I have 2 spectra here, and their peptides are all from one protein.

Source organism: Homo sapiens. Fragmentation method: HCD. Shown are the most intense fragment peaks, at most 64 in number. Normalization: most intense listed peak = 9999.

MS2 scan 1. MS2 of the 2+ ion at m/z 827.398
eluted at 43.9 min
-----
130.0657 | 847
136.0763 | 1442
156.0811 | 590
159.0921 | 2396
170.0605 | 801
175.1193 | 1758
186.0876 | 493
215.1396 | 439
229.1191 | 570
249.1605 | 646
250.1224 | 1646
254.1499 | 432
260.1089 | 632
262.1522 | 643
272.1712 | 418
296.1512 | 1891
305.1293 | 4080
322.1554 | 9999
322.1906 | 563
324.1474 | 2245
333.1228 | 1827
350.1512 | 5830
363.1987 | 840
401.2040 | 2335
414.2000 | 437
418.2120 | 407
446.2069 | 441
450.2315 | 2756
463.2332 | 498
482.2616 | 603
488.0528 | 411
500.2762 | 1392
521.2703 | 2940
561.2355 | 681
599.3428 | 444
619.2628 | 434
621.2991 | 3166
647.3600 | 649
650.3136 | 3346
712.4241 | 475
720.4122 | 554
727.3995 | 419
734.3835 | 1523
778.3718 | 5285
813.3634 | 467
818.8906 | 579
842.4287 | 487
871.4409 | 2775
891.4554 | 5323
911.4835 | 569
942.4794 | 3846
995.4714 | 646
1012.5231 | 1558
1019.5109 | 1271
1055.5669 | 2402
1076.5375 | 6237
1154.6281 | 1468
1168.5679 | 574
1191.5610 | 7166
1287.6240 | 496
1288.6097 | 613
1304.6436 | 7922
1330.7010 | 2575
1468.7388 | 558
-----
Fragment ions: 175.1193: y(1) +R | 262.1522: y(2) +S | 363.1987: y(3) +T | 450.2315: y(4) +S | 521.2703: y(5) +A | 650.3136: y(6) +E | 778.3718: y(7) +Q | 891.4554: y(8) +L | 1019.5109: y(9) +Q | 1076.5375: y(10) +G | 1191.5610: y(11) +D | 1304.6436: y(12) +L | 350.1512: b(2) +WY | 463.2332: b(3) +L | 1287.6240: y(12)-NH3 | 322.1554: a(2) | 818.8906: parent-NH3++ | 186.0876: internal GQ | 229.1191: internal LD | 414.2000: internal LDGQ | 136.0763: imm. Y | 159.0921: imm. W
Candidates, best first:
1. WYLDGQLQEASTSR (0.99)

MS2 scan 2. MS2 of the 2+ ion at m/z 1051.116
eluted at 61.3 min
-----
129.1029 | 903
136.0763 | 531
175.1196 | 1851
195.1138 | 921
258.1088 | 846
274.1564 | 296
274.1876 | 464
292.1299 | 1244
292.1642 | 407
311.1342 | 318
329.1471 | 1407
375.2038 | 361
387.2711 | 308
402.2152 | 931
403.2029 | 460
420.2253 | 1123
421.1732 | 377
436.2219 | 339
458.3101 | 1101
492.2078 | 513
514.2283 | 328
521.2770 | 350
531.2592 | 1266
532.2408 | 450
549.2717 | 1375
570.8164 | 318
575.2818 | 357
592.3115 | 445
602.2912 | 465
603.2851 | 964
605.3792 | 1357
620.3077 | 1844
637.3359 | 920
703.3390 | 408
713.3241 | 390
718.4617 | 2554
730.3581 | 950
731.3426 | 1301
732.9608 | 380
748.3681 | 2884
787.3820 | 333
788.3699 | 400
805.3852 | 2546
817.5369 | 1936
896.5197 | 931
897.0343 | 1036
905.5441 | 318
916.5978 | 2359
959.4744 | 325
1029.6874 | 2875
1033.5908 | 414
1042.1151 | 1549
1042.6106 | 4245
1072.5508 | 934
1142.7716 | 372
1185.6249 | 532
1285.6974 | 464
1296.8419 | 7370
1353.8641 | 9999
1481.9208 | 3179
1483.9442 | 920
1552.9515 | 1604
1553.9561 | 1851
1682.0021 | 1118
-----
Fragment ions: 175.1196: y(1) +R | 274.1876: y(2) +V | 387.2711: y(3) +L | 458.3101: y(4) +A | 605.3792: y(5) +F | 718.4617: y(6) +L | 817.5369: y(7) +V | 916.5978: y(8) +V | 1029.6874: y(9) +L | 1142.7716: y(10) +L | 1296.8419: y(12) +PG | 1353.8641: y(13) +G | 1481.9208: y(14) +Q | 1552.9515: y(15) +A | 1682.0021: y(16) +E | 905.5441: y(17)++ +Q | 292.1642: b(2) +KY | 420.2253: b(3) +Q | 549.2717: b(4) +E | 620.3077: b(5) +A | 748.3681: b(6) +Q | 805.3852: b(7) +G | 959.4744: b(9) +PG | 1072.5508: b(10) +L | 1185.6249: b(11) +L | 732.9608: y(14)-NH3++ | 896.5197: y(17)-H2O++ | 897.0343: y(17)-NH3++ | 274.1564: b(2)-H2O | 402.2152: b(3)-H2O | 403.2029: b(3)-NH3 | 531.2592: b(4)-H2O | 532.2408: b(4)-NH3 | 602.2912: b(5)-H2O | 603.2851: b(5)-NH3 | 730.3581: b(6)-H2O | 731.3426: b(6)-NH3 | 787.3820: b(7)-H2O | 788.3699: b(7)-NH3 | 521.2770: a(4) | 592.3115: a(5) | 1042.1151: parent-H2O++ | 1042.6106: parent-NH3++ | 258.1088: internal QE | 292.1299: internal YQ | 311.1342: internal QEA-H2O | 329.1471: internal QEA | 421.1732: internal YQE | 492.2078: internal YQEA | 136.0763: imm. Y | 1553.9561: y(15) iso1
Candidates, best first:
1. KYQEAQGPGLLVVLFALVR (0.99)

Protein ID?
Transmembrane protein 25 (TMEM25, Q86YD3).

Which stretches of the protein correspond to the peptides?
WYLDGQLQEASTSR (65-78), KYQEAQGPGLLVVLFALVR (138-156).

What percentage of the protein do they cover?
A total of 33 of 366 residues (9%).